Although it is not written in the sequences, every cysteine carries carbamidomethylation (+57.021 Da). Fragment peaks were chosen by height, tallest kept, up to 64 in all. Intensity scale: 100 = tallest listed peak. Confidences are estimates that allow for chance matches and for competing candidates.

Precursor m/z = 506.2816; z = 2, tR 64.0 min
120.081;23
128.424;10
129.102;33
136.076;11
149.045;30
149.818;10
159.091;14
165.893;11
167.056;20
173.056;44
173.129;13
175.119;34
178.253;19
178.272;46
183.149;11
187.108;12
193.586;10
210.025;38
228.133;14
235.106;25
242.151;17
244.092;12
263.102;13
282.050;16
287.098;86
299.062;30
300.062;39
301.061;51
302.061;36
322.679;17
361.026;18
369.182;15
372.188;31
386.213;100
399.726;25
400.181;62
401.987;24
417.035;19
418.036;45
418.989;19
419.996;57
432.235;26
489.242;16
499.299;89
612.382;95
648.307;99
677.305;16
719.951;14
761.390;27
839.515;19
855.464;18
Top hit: [Carbamyl]-ENILLGPGR
ID confidence: low, 45%
Not ruled out: [Carbamyl]-ENIILGPGR - low, 45%
Neutral mass: 1010.549 Da
Assignments (top candidate): {"b1": 173.056, "y1": 175.119, "b2": 287.098, "a3": 372.188, "y4": 386.213, "b3": 400.181, "y5": 499.299, "y6": 612.382, "y8": 839.515}

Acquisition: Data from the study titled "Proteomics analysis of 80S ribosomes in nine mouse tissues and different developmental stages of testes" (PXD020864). Derived from Mus musculus. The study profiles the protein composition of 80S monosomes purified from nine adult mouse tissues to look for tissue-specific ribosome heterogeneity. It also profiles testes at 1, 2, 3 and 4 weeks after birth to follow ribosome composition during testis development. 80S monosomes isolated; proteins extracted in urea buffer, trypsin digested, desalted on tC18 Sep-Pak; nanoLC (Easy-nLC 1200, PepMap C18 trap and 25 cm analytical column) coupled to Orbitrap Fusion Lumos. Enzymatic digestion was performed using trypsin. Instrument: Orbitrap Fusion Lumos (fragmentation by HCD).